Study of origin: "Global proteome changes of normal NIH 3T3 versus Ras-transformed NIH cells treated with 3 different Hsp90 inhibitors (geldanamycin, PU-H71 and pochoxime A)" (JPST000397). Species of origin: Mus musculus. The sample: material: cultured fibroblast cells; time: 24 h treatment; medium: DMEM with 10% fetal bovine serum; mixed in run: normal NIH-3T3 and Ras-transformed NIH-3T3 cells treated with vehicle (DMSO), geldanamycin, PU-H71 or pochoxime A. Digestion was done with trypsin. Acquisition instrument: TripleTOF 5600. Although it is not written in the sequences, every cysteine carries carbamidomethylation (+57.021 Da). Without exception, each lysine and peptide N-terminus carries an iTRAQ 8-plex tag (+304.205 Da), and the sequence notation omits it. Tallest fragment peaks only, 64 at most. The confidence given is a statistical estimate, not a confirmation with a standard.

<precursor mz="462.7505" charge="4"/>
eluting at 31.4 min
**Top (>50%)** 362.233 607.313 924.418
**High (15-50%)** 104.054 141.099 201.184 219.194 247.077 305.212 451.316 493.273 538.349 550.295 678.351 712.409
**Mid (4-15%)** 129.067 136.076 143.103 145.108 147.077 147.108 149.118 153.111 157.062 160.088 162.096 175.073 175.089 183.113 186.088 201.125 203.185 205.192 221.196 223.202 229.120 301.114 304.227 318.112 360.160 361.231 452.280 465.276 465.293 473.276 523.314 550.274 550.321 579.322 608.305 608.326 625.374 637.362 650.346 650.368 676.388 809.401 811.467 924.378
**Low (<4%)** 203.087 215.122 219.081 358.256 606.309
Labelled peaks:
451.316	y1 +K
538.349	y2 +S
625.374	y3 +S
712.409	y4 +S
811.467	y5 +V
362.233	b1 +G
493.273	b2 +M
550.295	b3 +G
607.313	b4 +G
678.351	b5 +A
809.401	b6 +M
924.418	b7 +D
465.276	a2
579.322	a4
186.088	internal GGA
318.112	internal AMD
360.160	internal MDL
104.054	imm. M
305.212	cleaved tag
Leading candidate: GMGGAMDLVSSSK, very high, 99%
Error: -0.7 ppm; Intensity explained: 53%; Bonds covered: 12 of 12; Protein: Succinyl-CoA:3-ketoacid coenzyme A transferase 1, mitochondrial (Oxct1, Q9D0K2); Location: 422-434; Precursor neutral mass: 1846.973 Da